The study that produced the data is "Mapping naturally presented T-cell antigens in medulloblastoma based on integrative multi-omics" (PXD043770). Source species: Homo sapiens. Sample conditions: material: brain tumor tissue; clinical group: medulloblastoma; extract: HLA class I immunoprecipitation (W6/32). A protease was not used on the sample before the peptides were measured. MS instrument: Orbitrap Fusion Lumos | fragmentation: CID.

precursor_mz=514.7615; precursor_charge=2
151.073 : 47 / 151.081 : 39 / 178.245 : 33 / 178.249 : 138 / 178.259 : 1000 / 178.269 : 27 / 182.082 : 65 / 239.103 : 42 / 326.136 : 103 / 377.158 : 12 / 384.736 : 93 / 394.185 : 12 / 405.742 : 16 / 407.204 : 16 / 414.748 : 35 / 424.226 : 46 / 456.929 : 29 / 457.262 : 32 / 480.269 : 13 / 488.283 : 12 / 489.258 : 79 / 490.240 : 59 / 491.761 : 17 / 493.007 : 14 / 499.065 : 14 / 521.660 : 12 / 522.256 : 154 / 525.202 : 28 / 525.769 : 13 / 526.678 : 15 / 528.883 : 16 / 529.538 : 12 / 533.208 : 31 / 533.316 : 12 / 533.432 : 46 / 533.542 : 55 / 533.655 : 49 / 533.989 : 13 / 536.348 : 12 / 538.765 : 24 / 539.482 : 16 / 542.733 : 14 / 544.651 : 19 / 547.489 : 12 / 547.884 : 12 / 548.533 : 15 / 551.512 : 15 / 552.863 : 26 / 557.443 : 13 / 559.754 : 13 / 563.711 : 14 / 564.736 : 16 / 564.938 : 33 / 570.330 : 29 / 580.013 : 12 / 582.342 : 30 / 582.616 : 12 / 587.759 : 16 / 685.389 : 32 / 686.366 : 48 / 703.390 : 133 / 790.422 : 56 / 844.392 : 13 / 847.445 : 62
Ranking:
1) QHQLPVSGY | 0.99
Mods: none; Chemical formula: C46H69N13O14; Calculated mass: 1027.5087 Da; Mass error: -0.2 ppm; Explained intensity: 28%; Bonds covered: 5 of 8; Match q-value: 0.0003; Source protein: Retinoic acid receptor alpha (RARA, P10276); Location: 45-53; Measured neutral mass: 1027.508 Da
Peaks accounted for: 522.256 = y5; 703.390 = b6; 326.136 = y3; 489.258 = b4-18; 182.082 = y1; 847.445 = b8; 490.240 = b4-17; 790.422 = b7; 686.366 = b6-17; 424.226 = b8(2+); 239.103 = y2; 377.158 = b3-17; 394.185 = b3